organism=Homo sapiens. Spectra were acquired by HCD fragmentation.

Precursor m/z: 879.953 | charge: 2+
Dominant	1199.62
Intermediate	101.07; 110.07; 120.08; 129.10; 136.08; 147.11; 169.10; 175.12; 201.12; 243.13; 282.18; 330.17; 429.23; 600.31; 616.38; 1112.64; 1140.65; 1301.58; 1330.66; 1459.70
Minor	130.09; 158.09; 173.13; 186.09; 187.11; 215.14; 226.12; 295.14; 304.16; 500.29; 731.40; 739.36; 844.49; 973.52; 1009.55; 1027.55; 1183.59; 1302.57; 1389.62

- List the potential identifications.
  {"VSIEMPEELDISQLR": 0.99}

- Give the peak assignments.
  imm. Q = 101.07, y1-NH3 = 158.09, b2-H2O = 169.10, internal-SI-CO = 173.13, y1 = 175.12, b2 = 187.11, internal-SI = 201.12, internal-IE-CO = 215.14, internal-IE = 243.13, b3-H2O = 282.18, internal-SIE = 330.17, b4 = 429.23, y10^2+ = 600.31, y5 = 616.38, y6 = 731.40, y7 = 844.49, y8 = 973.52, y10 = 1199.62, y11 = 1330.66, y12 = 1459.70

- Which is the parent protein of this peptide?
  Ubiquitin carboxyl-terminal hydrolase 5 (USP5, P45974), residues 589 to 603.

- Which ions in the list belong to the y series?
  y1, y5, y6, y7, y8, y10, y11 and y12.